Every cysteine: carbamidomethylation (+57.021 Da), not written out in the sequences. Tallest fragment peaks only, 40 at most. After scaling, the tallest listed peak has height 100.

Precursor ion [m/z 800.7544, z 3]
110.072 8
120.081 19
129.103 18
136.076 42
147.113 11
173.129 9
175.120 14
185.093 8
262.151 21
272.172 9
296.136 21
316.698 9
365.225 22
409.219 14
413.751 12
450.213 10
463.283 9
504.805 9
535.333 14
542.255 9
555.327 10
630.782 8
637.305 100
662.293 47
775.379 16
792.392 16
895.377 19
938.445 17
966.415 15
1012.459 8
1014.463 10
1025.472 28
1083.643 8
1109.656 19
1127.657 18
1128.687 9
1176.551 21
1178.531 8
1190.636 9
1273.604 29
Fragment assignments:
m/z 175.120: y1 +R
m/z 262.151: y2 +S
m/z 895.377: y9
m/z 966.415: y10 +A
m/z 1176.551: y12 +PL
m/z 1273.604: y13 +P
m/z 637.305: y13++
m/z 535.333: b5
m/z 316.698: b6++ +P
m/z 365.225: b7++ +P
m/z 413.751: b8++ +P
m/z 463.283: b9++ +V
m/z 1127.657: b11 +TT
m/z 504.805: b10-H2O++
m/z 1109.656: b11-H2O
m/z 555.327: b11-H2O++
Top hit: PRLPAPPPVTTPPLAGGSSTEDSR
Match confidence: 0.90
Other contenders: n/a
Mods: none | Error: -1.3 ppm | Source protein: Collagen alpha-1(XVIII) chain (COL18A1, P39060) | Residues: 687-710 | Species: Homo sapiens | Precursor neutral mass: 2399.241 Da
Further peaks fit a co-eluting peptide: ANIRDNGDGTYTVSYLPDMSGR/3 at m/z 801.37, with y4 450.213, y6 662.293, y7 775.379, y8 938.445, b10 1014.463, y9 1025.472

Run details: Sample from Homo sapiens. Conditions of this sample: material: cells; extract: HLA class I bound peptides (immunoprecipitation); fraction: SCX fraction 2. Peptide fragmentation: HCD.